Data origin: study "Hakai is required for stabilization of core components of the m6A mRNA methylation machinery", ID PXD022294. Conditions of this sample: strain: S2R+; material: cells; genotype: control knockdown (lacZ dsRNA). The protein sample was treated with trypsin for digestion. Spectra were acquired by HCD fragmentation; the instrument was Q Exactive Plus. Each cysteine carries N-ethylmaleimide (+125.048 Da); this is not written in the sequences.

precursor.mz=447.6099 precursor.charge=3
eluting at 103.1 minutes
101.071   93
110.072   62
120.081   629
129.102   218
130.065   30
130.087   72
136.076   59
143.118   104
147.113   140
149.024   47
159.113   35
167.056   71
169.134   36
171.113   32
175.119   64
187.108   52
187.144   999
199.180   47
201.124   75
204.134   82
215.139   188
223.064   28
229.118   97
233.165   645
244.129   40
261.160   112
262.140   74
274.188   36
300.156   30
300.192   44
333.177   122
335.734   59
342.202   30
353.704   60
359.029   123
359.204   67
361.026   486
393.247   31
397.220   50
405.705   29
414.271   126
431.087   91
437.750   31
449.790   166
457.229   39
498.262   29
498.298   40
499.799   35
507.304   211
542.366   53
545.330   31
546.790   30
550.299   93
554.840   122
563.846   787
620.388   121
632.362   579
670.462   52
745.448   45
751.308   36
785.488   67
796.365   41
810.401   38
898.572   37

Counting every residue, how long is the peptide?
It has 12 residues.

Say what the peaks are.
147.113 [y1]; 204.134 [y2]; 159.113 [y3++]; 414.271 [y4]; 542.366 [y5]; 670.462 [y6]; 335.734 [y6++]; 785.488 [y7]; 393.247 [y7++]; 898.572 [y8]; 449.790 [y8++]; 507.304 [y9++]; 563.846 [y10++]; 620.388 [y11++]; 215.139 [b2]; 129.102 [y1-H2O]; 130.087 [y1-NH3]; 187.108 [y2-NH3]; 300.192 [y3-NH3]; 498.298 [y9-H2O++]; 554.840 [y10-H2O++]; 187.144 [a2]; 143.118 [internal LG-CO]; 171.113 [internal LG]; 201.124 [internal LD-CO]; 229.118 [internal LD]; 244.129 [internal DK]; 342.202 [internal LLD]; 457.229 [internal LDLD]

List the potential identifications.
TLLDLDKKPLGK (very strong)

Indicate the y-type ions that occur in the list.
y1, y2, y3, y4, y5, y6, y7, y8, y9, y10 and y11.

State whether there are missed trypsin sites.
Missed cleavage count: 1; located after K7.

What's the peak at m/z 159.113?
The m/z 159.113 peak is y3++, meaning the last 3 residues (LGK), charge 2+.